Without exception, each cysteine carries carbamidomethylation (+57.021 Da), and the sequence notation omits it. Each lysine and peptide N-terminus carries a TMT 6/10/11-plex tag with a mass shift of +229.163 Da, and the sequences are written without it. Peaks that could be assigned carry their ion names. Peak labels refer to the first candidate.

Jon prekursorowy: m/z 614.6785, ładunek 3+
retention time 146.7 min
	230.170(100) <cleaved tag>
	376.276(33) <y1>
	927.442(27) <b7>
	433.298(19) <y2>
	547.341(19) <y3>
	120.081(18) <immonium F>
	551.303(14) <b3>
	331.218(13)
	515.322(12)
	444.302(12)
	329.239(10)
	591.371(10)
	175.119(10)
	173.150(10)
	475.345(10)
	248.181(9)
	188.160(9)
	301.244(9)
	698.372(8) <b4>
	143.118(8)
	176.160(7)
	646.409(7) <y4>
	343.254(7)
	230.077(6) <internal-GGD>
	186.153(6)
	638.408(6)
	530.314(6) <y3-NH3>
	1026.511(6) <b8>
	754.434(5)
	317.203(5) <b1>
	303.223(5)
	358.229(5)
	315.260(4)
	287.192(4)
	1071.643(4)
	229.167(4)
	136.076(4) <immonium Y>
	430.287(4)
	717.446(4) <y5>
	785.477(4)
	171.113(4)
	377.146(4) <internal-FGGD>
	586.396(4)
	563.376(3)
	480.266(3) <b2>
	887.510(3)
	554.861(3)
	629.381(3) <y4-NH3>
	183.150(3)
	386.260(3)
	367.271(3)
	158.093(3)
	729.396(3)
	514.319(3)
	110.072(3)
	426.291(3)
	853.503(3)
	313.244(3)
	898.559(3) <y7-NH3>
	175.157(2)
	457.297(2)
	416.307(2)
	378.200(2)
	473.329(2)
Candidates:
#1 SYAFGGDVVAVNGK	0.99
PTMs: only the fixed ones | Theoretical neutral mass: 1841.0089 Da | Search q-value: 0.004 | Order not shown by the fragments: G5-D7

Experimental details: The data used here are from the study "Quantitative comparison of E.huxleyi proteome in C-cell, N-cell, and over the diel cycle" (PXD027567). The sample was prepared from Emiliania huxleyi. The sample was digested using trypsin. Data were collected with HCD fragmentation on Q Exactive HF.